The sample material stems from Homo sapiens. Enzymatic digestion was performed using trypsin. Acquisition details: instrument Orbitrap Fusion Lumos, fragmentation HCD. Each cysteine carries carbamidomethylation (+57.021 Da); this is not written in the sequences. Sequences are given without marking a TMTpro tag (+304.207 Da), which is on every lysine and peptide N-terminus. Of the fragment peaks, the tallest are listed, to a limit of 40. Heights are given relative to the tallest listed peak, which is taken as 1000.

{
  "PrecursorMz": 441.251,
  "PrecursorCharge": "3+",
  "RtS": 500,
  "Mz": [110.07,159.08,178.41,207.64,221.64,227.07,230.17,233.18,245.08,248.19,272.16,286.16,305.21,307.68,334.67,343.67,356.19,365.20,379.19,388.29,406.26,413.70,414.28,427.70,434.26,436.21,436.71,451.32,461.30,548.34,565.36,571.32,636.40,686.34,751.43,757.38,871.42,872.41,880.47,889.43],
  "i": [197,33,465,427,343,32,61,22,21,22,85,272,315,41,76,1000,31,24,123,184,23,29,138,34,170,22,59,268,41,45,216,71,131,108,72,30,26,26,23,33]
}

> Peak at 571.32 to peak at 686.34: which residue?
The spacing comes out at 115.02. That corresponds to aspartate (D), residue mass 115.03.

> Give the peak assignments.
451.32 -> y1 +K | 636.40 -> y4 +GGA | 751.43 -> y5 +D | 434.26 -> b1 +E | 571.32 -> b2 +H | 286.16 -> b2 2+ | 686.34 -> b3 +D | 343.67 -> b3 2+ | 871.42 -> b6 +GGA | 436.21 -> b6 2+ | 334.67 -> b3-H2O 2+ | 406.26 -> a1 | 110.07 -> imm(H) | 305.21 -> tag ion

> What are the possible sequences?
EHDGGAK, 85%

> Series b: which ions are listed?
b1, b2, b3 and b6.

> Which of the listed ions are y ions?
y1, y4 and y5.

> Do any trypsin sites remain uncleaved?
None were missed.

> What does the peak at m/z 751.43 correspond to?
Peak at m/z 751.43, assigned y5: the last 5 residues (DGGAK), charge 1+.